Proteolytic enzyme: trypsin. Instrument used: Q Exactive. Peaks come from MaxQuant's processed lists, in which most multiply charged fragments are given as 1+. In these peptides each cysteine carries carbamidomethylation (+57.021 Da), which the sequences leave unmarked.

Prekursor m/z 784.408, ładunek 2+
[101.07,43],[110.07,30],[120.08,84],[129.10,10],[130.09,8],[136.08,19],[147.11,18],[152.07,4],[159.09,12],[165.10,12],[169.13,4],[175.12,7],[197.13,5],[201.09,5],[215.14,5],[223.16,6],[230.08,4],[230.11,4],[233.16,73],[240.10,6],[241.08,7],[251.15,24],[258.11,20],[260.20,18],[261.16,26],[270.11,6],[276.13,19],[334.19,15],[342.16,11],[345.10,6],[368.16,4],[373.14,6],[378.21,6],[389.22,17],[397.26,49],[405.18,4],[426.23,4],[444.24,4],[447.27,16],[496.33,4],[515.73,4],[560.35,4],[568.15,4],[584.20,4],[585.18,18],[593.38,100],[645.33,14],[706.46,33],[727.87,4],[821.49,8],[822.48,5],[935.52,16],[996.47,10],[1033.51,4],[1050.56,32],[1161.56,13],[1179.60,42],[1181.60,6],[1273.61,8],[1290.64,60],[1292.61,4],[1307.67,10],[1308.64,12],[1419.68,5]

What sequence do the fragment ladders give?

Precursor m/z 784.408, charge 2+, neutral mass 1566.801 Da.

Reading the y ions from the C-terminus, with water plus a proton (19.018) as the start:
y1 147.11: +128.09 = K
y2 260.20: +113.09 = L/I
y3 397.26: +137.06 = H
y4 496.33: +99.07 = V
y5 593.38: +97.05 = P
y6 706.46: +113.08 = L/I
y7 821.49: +115.03 = D
y8 935.52: +114.03 = N
y9 1050.56: +115.04 = D
y10 1179.60: +129.04 = E
y11 1307.67: +128.07 = Q
Delta mass, final y ion to intact peptide (MH+): 260.14 = maybe F + L/I, or L/I + M(+15.99); order not shown

b series (read from the N-terminus; start 1.007, a proton):
b2 261.16: +260.15 = maybe F + L/I; order not shown
b3 389.22: +128.06 = Q

The steps fix [260.15 Da]QEDNDLPVHLK, where a mass stands for residues that they leave open. Mass does not tell L from I, so L stands for either.

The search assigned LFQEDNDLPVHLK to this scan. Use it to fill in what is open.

LF accounts for the 260.15 gap (calc. 260.152).
Calculated mass 1566.804 Da; observed 1566.801 Da.

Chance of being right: 99%
Annotation:
- 593.38: y5
- 120.08: imm F
- 233.16: a2
- 1290.64: y11-NH3
- 397.26: y3
- 101.07: imm Q
- 1179.60: y10
- 706.46: y6
- 1050.56: y9
- 110.07: imm H
- 261.16: b2
- 251.15: internal-HL
- 258.11: internal-QE
- 276.13: internal-FQ
- 260.20: y2
- 147.11: y1
- 389.22: b3
- 447.27: internal-LPVH
- 935.52: y8
- 334.19: internal-PVH
- 645.33: y11-H2O(2+)
- 129.10: y1-H2O
- 1307.67: y11
- 130.09: y1-NH3
- 821.49: y7
- 345.10: internal-DND
- 373.14: internal-QED
- 223.16: internal-HL-CO
- 240.10: internal-QE-H2O
- 197.13: internal-PV
- 230.08: internal-DN
- 230.11: internal-QE-CO
- 727.87: y12(2+)
- 169.13: internal-PV-CO
- 496.33: y4
- 405.18: internal-FQE